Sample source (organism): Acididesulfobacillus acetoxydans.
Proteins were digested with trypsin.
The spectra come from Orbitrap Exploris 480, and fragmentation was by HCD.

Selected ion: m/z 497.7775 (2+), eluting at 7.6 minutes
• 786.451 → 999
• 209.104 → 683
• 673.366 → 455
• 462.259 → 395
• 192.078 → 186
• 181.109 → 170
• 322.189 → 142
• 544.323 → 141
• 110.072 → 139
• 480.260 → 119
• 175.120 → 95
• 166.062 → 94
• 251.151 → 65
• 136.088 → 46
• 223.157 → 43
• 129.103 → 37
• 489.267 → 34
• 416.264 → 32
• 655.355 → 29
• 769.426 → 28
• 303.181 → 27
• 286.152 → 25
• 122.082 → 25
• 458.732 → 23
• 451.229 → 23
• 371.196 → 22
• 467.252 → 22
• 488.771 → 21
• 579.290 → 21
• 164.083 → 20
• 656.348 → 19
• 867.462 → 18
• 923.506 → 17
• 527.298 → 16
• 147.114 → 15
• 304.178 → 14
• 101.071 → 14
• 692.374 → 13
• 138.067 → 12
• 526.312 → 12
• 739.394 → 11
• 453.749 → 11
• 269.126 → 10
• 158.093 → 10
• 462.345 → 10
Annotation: 175.120: y1 +R | 303.181: y2 +Q | 416.264: y3 +L | 544.323: y4 +Q | 673.366: y5 +E | 786.451: y6 +L | 923.506: y7 +H | 462.259: y7++ | 209.104: b2 +AH | 322.189: b3 +L | 451.229: b4 +E | 579.290: b5 +Q | 692.374: b6 +L | 158.093: y1-NH3 | 286.152: y2-NH3 | 526.312: y4-H2O | 527.298: y4-NH3 | 655.355: y5-H2O | 769.426: y6-NH3 | 453.749: y7-NH3++ | 304.178: b3-H2O | 181.109: a2 | 488.771: p-H2O++ | 489.267: p-NH3++ | 223.157: internal HL-CO | 251.151: internal HL | 371.196: internal LEQ | 101.071: imm Q | 110.072: imm H
Hits: {"AHLEQLQR": "99%"}
PTMs: none
Elemental formula: C42H71N15O13
Precursor error: +4.9 ppm
Bonds covered: 7 of 7
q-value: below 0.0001
Source protein: Methylmalonyl-CoA mutase (DEACI_2477, A0A8S0W3L3)
Protein positions: 506-513
Organism: Acididesulfobacillus acetoxydans
Observed mass: 993.540 Da
Residues whose order the peaks leave open: none